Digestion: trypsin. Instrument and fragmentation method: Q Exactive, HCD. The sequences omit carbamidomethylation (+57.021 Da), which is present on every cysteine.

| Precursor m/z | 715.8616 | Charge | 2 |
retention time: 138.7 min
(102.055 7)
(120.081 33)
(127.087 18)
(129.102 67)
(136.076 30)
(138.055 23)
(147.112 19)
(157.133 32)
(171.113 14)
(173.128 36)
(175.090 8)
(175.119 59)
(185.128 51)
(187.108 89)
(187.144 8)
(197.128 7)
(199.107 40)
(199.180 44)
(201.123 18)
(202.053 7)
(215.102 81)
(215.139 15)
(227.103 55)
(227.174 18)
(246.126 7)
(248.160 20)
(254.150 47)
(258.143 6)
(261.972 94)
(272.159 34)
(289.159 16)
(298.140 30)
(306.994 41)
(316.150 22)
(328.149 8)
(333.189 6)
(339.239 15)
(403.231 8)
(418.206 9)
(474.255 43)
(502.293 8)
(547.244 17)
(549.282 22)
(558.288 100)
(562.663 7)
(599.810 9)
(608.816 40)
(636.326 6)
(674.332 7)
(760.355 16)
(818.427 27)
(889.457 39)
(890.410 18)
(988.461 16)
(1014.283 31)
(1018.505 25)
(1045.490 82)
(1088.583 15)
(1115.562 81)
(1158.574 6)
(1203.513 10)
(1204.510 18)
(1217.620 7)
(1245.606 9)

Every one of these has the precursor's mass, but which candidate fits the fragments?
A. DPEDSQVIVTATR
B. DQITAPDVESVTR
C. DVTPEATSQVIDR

(C)
Count of matched b and y ions: 1 for A, 1 for B and 11 for C.

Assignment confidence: confident, 99%
Explained peaks:
* 102.055 = E immonium
* 175.119 = y1
* 187.108 = a2
* 215.102 = b2
* 298.140 = b3-H2O
* 316.150 = b3
* 328.149 = internal-TPE
* 403.231 = y3
* 502.293 = y4
* 549.282 = y10-H2O^2+
* 558.288 = y10^2+
* 599.810 = y11-H2O^2+
* 608.816 = y11^2+
* 818.427 = y7
* 889.457 = y8
* 1018.505 = y9
* 1115.562 = y10